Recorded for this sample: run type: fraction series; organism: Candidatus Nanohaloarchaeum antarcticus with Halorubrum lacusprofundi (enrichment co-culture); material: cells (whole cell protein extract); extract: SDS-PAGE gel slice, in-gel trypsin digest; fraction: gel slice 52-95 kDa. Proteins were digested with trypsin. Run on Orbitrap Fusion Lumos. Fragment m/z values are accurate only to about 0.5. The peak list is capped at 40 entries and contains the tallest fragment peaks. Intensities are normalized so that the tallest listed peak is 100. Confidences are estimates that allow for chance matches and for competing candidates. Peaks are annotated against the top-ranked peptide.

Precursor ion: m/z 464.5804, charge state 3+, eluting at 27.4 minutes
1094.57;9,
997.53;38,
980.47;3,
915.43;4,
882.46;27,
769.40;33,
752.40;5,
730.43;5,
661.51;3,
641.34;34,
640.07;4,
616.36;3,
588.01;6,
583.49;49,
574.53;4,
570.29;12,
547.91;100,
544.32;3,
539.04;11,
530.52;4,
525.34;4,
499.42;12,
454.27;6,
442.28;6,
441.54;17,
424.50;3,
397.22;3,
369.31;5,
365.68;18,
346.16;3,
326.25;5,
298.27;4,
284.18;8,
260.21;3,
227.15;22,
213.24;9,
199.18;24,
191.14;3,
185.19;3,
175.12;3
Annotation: 175.12 [y1 +R] | 570.29 [y4 +EHE] | 641.34 [y5 +A] | 769.40 [y6 +Q] | 882.46 [y7 +L] | 441.54 [y7++] | 997.53 [y8 +D] | 499.42 [y8++] | 1094.57 [y9 +P] | 547.91 [y9++] | 365.68 [y9+++] | 583.49 [y10++ +A] | 640.07 [y11++ +L] | 227.15 [b2 +LL] | 298.27 [b3 +A] | 752.40 [y6-NH3] | 980.47 [y8-NH3] | 539.04 [y9-H2O++] | 199.18 [a2]
Suggested sequence: LLAPDLQAEHER
Est. probability: 0.99
Modifications: none
Precursor mass error: -0.8 ppm
Intensity explained: 82%
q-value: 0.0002
Neutral mass: 1390.719 Da